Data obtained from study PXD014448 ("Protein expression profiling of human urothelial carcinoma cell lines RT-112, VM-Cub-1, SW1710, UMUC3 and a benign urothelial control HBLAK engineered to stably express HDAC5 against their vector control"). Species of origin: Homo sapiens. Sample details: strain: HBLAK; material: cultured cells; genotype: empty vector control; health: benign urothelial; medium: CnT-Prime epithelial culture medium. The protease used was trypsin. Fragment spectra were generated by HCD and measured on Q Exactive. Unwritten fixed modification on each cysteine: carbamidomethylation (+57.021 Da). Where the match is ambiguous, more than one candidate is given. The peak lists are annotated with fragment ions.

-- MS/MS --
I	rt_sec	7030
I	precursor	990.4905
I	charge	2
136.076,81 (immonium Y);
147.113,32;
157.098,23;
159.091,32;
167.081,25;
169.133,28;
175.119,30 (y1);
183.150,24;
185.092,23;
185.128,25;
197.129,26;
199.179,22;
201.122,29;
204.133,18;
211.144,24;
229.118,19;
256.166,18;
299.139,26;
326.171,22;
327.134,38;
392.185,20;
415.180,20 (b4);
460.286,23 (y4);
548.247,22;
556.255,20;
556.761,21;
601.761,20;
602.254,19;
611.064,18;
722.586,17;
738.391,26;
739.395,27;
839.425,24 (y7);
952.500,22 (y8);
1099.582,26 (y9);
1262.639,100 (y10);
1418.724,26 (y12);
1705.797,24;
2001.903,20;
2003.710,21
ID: ETPSFGVYFLTYDALTR
Certainty: firm, 99%
Other contenders: n/a
Share of listed intensity explained: 33%; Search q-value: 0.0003; Protein match: Mitochondrial basic amino acids transporter (SLC25A29, Q8N8R3); Residues: 161-177; Species: Homo sapiens; Measured neutral mass: 1978.966 Da; Order taken from the database: E1-S4, G6-V7, T11-D13, A14-T16